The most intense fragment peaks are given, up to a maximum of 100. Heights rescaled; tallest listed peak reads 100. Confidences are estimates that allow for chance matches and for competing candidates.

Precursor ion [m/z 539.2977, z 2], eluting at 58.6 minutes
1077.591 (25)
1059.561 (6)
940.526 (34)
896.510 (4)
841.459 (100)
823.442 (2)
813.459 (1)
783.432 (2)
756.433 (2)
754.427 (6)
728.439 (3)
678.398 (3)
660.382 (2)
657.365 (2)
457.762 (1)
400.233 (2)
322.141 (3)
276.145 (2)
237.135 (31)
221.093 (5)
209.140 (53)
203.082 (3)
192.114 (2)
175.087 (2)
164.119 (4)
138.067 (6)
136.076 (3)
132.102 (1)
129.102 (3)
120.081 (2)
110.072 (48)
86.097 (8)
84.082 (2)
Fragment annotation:
754.43 y6
841.46 y7
940.53 y8
237.14 b2
783.43 b7
896.51 b8
823.44 y7-H2O
209.14 a2
1077.59 precursor
400.23 int. SGVR
86.10 L/I immonium
110.07 H immonium
120.08 F immonium
136.08 Y immonium
Match: HVSGVRFLY
Confidence in the match: high, 99%
Modified residues: none; Elemental formula: C51H76N14O12; Calculated mass: 1076.5767 Da; Mass error: +3.8 ppm; Intensity explained: 86%; Bond coverage: 5 of 8; Protein match: Tectonic-3 (TCTN3, Q6NUS6); Residues: 516-524; Neutral mass: 1076.581 Da; Order not fixed by the main ion series: G4-F7

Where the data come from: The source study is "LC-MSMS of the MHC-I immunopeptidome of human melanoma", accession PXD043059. The sample was taken from Homo sapiens. Sample conditions: extract: MHC class I immunoprecipitated peptides. There was no protease digestion in this experiment. Tandem mass spectra were obtained on orbitrap.